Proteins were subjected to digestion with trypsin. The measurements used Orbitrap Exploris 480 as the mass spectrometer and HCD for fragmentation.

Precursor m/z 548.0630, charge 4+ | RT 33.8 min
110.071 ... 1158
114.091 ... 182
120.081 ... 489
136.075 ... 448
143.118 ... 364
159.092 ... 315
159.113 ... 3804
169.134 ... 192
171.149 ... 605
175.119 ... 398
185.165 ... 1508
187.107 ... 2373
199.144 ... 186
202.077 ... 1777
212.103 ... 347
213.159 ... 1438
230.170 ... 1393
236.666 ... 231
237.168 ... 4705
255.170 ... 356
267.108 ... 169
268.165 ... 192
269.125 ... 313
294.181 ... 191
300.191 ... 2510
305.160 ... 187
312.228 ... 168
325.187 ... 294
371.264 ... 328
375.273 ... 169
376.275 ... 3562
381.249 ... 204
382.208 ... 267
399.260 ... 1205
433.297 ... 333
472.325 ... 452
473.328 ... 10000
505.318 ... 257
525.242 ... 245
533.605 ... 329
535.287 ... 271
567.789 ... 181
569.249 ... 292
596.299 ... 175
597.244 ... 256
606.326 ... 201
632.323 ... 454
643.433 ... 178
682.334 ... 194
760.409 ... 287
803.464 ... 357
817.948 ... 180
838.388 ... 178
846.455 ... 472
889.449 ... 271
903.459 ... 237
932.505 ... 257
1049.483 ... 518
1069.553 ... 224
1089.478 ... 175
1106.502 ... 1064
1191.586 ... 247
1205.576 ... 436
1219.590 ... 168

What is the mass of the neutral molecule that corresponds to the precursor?
It is 2188.223 Da, since (m/z − 1.00728) × 4 gives that value.

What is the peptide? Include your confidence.
1. SVIVVGPNLQLHEC[Carbamidomethyl]GIPK[TMT6plex] (0.99)

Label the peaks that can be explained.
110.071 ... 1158 immonium H
114.091 ... 182 none
120.081 ... 489 none
136.075 ... 448 none
143.118 ... 364 none
159.092 ... 315 none
159.113 ... 3804 a2
169.134 ... 192 none
171.149 ... 605 internal VV-CO
175.119 ... 398 none
185.165 ... 1508 internal VI-CO
187.107 ... 2373 b2
199.144 ... 186 internal VV
202.077 ... 1777 none
212.103 ... 347 internal PN
213.159 ... 1438 internal VI
230.170 ... 1393 whole tag
236.666 ... 231 none
237.168 ... 4705 y2(2+)
255.170 ... 356 none
267.108 ... 169 internal HE
268.165 ... 192 internal GIP
269.125 ... 313 internal GPN
294.181 ... 191 none
300.191 ... 2510 b3
305.160 ... 187 none
312.228 ... 168 internal VIV
325.187 ... 294 internal PNL
371.264 ... 328 a4
375.273 ... 169 none
376.275 ... 3562 y1
381.249 ... 204 b4-H2O
382.208 ... 267 internal GPNL
399.260 ... 1205 b4
433.297 ... 333 none
472.325 ... 452 none
473.328 ... 10000 y2
505.318 ... 257 none
525.242 ... 245 none
533.605 ... 329 none
535.287 ... 271 y7(2+)
567.789 ... 181 none
569.249 ... 292 none
596.299 ... 175 none
597.244 ... 256 none
606.326 ... 201 none
632.323 ... 454 none
643.433 ... 178 y4
682.334 ... 194 none
760.409 ... 287 y11-H2O(2+)
803.464 ... 357 y5
817.948 ... 180 y12(2+)
838.388 ... 178 none
846.455 ... 472 y13(2+)
889.449 ... 271 none
903.459 ... 237 none
932.505 ... 257 y6
1049.483 ... 518 none
1069.553 ... 224 none
1089.478 ... 175 none
1106.502 ... 1064 none
1191.586 ... 247 none
1205.576 ... 436 none
1219.590 ... 168 none

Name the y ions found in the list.
y1, y2, y4, y5, y6, y7, y12 and y13.

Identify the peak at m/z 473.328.
m/z 473.328 corresponds to y2, i.e. the last 2 residues (PK), charge 1+.